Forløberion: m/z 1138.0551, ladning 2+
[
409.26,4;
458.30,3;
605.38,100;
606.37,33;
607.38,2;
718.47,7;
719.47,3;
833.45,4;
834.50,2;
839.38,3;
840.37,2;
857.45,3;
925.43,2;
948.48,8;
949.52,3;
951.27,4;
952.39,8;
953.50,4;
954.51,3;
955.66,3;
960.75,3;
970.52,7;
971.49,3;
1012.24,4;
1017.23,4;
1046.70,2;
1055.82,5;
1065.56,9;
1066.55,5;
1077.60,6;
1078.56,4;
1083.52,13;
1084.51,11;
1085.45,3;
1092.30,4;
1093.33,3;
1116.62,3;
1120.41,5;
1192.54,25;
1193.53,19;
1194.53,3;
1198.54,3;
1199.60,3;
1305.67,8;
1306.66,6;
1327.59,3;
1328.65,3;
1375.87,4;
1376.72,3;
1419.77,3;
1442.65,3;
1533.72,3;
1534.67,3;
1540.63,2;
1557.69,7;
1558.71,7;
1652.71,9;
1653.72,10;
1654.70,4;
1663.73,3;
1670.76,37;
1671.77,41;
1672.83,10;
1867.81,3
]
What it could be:
1) EILQEEDLIDEDDIPVRSF | near certain
PTMs: none; Molecular formula: C99H155N23O38; Monoisotopic mass: 2274.0903 Da; Mass error: +2.3 ppm; Bonds covered: 11 of 18; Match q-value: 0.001; Measured neutral mass: 2274.096 Da
Ion assignments:
* 409.26 = y3+
* 605.38 = y5+
* 606.37 = y5+ M+1
* 718.47 = y6+
* 719.47 = y6+ M+1
* 833.45 = y7+
* 834.50 = y7+ M+1
* 839.38 = b7-H2O+
* 857.45 = b7+
* 948.48 = y8+
* 949.52 = y8+ M+1
* 952.39 = b8-H2O+
* 970.52 = b8+
* 971.49 = b8+ M+1
* 1017.23 = y17++
* 1065.56 = b9-H2O+
* 1077.60 = y9+
* 1078.56 = y9+ M+1
* 1083.52 = b9+
* 1084.51 = b9+ M+1
* 1192.54 = y10+
* 1193.53 = y10+ M+1
* 1198.54 = b10+
* 1305.67 = y11+
* 1306.66 = y11+ M+1
* 1327.59 = b11+
* 1328.65 = b11+ M+1
* 1442.65 = b12+
* 1533.72 = y13+
* 1534.67 = y13+ M+1
* 1540.63 = b13-NH3+
* 1557.69 = b13+
* 1558.71 = b13+ M+1
* 1652.71 = b14-H2O+
* 1653.72 = b14-NH3+
* 1654.70 = b14-NH3+ M+1
* 1670.76 = b14+
* 1671.77 = b14+ M+1

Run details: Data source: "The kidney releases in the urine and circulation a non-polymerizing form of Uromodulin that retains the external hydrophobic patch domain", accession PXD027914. The sample under study is from Homo sapiens. Conditions of this sample: method: Orbitrap Fusion Lumos, chymotrypsin digest, CID. Protease: chymotrypsin. Fragmentation: CID. Fragment masses are of low resolution, good to about 0.5 m/z.